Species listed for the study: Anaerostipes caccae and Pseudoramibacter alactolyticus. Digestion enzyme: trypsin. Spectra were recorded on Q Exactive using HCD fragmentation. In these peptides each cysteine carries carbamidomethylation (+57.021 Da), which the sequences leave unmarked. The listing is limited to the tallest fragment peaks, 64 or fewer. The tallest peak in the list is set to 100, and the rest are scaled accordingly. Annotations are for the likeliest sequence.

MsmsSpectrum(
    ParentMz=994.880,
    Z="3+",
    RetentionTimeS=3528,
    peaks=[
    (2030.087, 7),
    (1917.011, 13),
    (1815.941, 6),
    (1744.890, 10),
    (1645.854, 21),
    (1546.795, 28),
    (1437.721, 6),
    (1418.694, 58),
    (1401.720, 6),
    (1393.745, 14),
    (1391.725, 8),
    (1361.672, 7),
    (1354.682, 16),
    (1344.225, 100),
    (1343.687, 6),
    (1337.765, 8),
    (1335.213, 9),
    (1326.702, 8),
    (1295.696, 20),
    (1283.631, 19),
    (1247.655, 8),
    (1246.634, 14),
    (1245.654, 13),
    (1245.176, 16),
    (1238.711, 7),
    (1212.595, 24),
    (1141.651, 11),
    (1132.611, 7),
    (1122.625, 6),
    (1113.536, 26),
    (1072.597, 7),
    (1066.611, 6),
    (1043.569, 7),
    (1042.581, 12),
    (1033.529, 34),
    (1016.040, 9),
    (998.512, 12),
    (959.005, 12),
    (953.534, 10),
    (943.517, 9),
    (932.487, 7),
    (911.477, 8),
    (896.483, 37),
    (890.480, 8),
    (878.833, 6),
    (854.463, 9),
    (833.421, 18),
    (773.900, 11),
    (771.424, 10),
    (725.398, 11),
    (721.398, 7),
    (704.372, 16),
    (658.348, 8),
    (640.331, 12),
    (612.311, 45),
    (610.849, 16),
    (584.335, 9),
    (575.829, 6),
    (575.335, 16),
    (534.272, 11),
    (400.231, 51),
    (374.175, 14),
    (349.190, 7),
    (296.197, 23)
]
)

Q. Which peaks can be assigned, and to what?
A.
mz,ion
349.19,y3 +AMK
534.27,y5 +NA
704.37,y7 +GI
833.42,y8 +E
932.49,y9 +V
1033.53,y10 +T
1132.61,y11 +V
1246.63,y12 +N
1361.67,y13 +D
1418.69,y14 +G
1546.80,y15 +K
773.90,y15(2+)
1645.85,y16 +V
1815.94,y18 +AV
1917.01,y19 +T
959.01,y19(2+)
2030.09,y20 +L
1122.63,y22(2+) +TL
1245.18,y25(2+) +GST
1295.70,y26(2+) +T
1344.23,y27(2+) +P
896.48,y27(3+)
1393.75,y28(2+) +V
296.20,b3 +VPV
953.53,b10
1066.61,b11 +L
1238.71,b13 +TA
1337.77,b14 +V
1343.69,y13-H2O
1335.21,y27-H2O(2+)
721.40,b8-H2O

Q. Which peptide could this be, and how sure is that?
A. VPVPTGSTTLLTAVVKGDNVTVEGINAAMK
Assignment confidence: 0.99